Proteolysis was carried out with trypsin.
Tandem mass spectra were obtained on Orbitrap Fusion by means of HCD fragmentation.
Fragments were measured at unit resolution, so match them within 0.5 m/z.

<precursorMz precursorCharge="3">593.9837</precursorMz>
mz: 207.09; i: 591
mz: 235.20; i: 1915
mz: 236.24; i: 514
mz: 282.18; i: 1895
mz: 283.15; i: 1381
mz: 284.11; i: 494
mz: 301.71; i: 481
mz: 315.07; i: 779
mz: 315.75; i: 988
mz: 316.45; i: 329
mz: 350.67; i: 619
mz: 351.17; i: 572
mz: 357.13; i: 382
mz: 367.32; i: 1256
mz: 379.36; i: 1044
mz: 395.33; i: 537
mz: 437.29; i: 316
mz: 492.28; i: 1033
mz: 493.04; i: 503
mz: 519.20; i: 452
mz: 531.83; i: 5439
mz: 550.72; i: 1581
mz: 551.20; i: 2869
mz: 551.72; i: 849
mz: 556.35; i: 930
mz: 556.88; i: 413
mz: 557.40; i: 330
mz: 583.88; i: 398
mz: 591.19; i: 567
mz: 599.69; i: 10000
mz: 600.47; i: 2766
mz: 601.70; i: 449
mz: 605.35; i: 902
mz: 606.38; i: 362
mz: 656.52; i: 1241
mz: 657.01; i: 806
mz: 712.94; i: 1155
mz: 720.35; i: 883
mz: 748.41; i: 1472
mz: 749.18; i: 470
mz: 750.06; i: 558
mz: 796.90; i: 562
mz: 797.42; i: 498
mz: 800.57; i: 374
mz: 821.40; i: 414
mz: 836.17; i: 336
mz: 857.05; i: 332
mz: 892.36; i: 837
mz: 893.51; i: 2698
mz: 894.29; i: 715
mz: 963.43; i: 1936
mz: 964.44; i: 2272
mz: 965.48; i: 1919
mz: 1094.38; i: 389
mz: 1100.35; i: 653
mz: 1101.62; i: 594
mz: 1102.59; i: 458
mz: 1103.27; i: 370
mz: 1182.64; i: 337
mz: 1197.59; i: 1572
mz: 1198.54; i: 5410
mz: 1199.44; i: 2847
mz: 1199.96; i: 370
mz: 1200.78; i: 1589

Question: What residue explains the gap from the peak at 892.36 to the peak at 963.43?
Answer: Observed 71.07, residue mass 71.04, matched to alanine (A).

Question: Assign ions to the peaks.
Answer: 599.69 y(11)^2, 551.20 y(10)^2, 963.43 y(9), 1197.59 y(11), 379.36 y(3), 492.28 y(4), 605.35 y(5), 720.35 y(6), 892.36 y(8), 357.13 b(4), 606.38 y(5) M+1

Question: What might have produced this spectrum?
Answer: TSPAIIPHAGDDLLGFR
Confidence: confident

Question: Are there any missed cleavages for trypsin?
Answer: No site was missed.

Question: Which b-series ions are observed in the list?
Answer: b4.

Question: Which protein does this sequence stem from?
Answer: (thale cress) hypothetical protein (At3g58630, A0A384LCJ3), residues 171 to 187 (other genes whose proteins hold it: 1).

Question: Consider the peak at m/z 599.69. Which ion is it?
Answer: The ion y(11)^2 accounts for m/z 599.69: the last 11 residues (PHAGDDLLGFR), charge 2+.